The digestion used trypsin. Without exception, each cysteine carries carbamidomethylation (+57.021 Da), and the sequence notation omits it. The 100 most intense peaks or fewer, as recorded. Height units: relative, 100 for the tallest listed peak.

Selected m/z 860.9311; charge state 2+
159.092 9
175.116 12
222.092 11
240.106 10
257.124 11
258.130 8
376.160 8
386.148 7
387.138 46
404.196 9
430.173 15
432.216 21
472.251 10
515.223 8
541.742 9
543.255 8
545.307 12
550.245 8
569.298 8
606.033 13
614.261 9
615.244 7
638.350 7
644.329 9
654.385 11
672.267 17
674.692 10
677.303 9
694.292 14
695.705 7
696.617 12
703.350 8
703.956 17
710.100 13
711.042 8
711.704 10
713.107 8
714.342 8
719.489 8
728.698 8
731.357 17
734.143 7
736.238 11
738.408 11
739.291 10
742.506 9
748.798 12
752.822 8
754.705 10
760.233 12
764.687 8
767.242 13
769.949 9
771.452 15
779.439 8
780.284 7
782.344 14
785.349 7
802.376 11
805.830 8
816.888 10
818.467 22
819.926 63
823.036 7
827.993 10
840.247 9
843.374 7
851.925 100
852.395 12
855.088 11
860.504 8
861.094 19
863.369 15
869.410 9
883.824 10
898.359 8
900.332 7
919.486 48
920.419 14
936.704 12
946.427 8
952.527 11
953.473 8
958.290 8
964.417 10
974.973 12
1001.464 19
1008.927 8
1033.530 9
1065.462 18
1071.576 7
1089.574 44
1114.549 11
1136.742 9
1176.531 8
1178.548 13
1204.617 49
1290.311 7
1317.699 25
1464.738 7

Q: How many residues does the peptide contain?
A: 16 residues.

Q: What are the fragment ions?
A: y1+ 175.116, y4+ 432.216, y5+ 545.307, y9+ 919.486, y11+ 1089.574, y12+ 1204.617, y13+ 1317.699, y14+ 1464.738, b2+ 257.124, b7+ 802.376, y11-H2O+ 1071.576, b3-H2O+ 386.148, b3-NH3+ 387.138, b5-H2O+ 614.261, b5-NH3+ 615.244, b6-NH3+ 672.267, b7-NH3+ 785.349, a3+ 376.160, precursor-H2O++ 851.925

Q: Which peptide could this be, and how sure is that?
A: QQM[+15.9949]LDGITSSVLGAER
Certainty: very strong

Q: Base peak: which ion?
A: The ion at m/z 851.925 is precursor-H2O++, corresponding to the whole peptide after loss of water.